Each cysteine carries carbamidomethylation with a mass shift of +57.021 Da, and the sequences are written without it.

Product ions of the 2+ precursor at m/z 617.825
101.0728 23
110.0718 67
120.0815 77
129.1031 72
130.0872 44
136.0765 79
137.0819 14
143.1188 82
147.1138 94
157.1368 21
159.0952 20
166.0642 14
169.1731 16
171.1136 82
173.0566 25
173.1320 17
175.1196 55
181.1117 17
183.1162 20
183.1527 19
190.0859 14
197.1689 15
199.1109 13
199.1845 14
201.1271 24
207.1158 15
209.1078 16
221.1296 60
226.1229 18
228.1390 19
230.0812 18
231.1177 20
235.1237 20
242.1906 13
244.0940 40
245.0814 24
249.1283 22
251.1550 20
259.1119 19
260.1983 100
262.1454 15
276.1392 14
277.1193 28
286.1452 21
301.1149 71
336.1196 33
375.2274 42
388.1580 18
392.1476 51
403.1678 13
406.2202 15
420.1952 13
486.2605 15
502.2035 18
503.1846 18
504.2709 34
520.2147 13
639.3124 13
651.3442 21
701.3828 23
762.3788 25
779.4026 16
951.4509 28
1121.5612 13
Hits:
1. LGLGDQFEDIK: 0.99
Formula: C55H87N13O19
Theoretical neutral mass: 1233.6241 Da
Intensity explained: 47%
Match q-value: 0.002
Protein's organism: Clonorchis sinensis
Neutral mass: 1233.635 Da
Cleavage: one end was not made by the enzyme
Annotated peaks:
101.0728 23 Imm-Q
110.0718 67 unknown
120.0815 77 Imm-F
129.1031 72 y1-H2O
130.0872 44 y1-NH3
136.0765 79 unknown
137.0819 14 unknown
143.1188 82 a2
147.1138 94 y1
157.1368 21 unknown
159.0952 20 unknown
166.0642 14 unknown
169.1731 16 unknown
171.1136 82 b2
173.0566 25 unknown
173.1320 17 unknown
175.1196 55 unknown
181.1117 17 unknown
183.1162 20 unknown
183.1527 19 unknown
190.0859 14 unknown
197.1689 15 unknown
199.1109 13 unknown
199.1845 14 unknown
201.1271 24 unknown
207.1158 15 unknown
209.1078 16 unknown
221.1296 60 unknown
226.1229 18 unknown
228.1390 19 unknown
230.0812 18 unknown
231.1177 20 unknown
235.1237 20 unknown
242.1906 13 y2-H2O
244.0940 40 unknown
245.0814 24 unknown
249.1283 22 unknown
251.1550 20 unknown
259.1119 19 unknown
260.1983 100 y2
262.1454 15 unknown
276.1392 14 unknown
277.1193 28 unknown
286.1452 21 unknown
301.1149 71 internal-GDQ
336.1196 33 unknown
375.2274 42 y3
388.1580 18 unknown
392.1476 51 internal-FED
403.1678 13 unknown
406.2202 15 unknown
420.1952 13 unknown
486.2605 15 y4-H2O
502.2035 18 unknown
503.1846 18 unknown
504.2709 34 y4
520.2147 13 unknown
639.3124 13 unknown
651.3442 21 y5
701.3828 23 unknown
762.3788 25 y6-NH3
779.4026 16 y6
951.4509 28 y8
1121.5612 13 y10

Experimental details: Organisms in this study: Rattus norvegicus and Clonorchis sinensis. Proteins in urea lysis buffer were acetone precipitated, reduced, alkylated and trypsin digested, then desalted on Strata X SPE. NanoLC (EASY-nLC 1000, C18) coupled to an LTQ Orbitrap Elite, data-dependent top-20 HCD. Experimental condition: time: adult stage. Proteins were subjected to digestion with trypsin. The spectra were recorded on LTQ Orbitrap Elite.